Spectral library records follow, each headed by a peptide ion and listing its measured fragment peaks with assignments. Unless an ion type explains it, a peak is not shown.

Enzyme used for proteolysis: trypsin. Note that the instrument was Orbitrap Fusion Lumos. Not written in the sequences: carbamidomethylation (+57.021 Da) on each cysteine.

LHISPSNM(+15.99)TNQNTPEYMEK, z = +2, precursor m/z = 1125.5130
110.071 75 immonium H
129.101 36 y1-H2O
147.112 37 y1
201.123 26 internal IS
223.156 123 a2
227.102 90 internal PE
251.150 999 b2
258.144 53 y2-H2O
276.155 79 y2
295.110 32 internal YM
338.181 63 internal HIS
346.224 40 b3-H2O
364.234 399 b3
390.164 103 y3-NH3
407.197 72 y3
433.254 56 b4-H2O
451.266 116 b4
570.256 134 y4
650.245 38 internal PEYME
796.350 344 y6
897.397 71 y7
1011.446 66 y8
1122.472 54 y9-NH3
1253.541 42 y10
1390.659 37 b13-CH4SO
1454.659 35 b13
Assignment confidence: very strong, 99%